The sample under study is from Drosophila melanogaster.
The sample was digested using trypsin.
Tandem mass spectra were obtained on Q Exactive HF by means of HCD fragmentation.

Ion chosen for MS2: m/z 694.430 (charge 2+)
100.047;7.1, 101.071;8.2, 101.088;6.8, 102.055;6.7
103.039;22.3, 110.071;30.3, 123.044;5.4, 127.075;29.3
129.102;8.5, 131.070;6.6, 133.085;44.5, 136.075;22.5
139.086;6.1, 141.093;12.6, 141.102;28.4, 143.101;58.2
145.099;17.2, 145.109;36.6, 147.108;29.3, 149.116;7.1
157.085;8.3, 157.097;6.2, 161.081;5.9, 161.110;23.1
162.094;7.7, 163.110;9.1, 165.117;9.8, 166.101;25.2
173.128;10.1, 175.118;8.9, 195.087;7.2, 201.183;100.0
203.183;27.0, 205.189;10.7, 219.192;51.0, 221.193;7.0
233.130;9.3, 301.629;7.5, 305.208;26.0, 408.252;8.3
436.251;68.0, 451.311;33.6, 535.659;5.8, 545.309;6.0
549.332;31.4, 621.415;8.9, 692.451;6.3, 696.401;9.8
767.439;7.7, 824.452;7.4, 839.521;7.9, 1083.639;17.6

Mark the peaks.
436.25	b(1)
451.31	y(1)
549.33	b(2)
305.21	intact tag
696.40	b(3)
621.42	y(3)
408.25	a(1)
839.52	y(5)
767.44	b(4)
824.45	b(5)
692.45	y(4)

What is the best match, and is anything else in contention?
(itraq8)-MIFAGLK(itraq8)
Conf.: fairly confident
Runners-up: none

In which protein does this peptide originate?
Cytochrome c-2 (Cyt-c-p, P84029), residues 85 to 91 (shared; other genes: 2).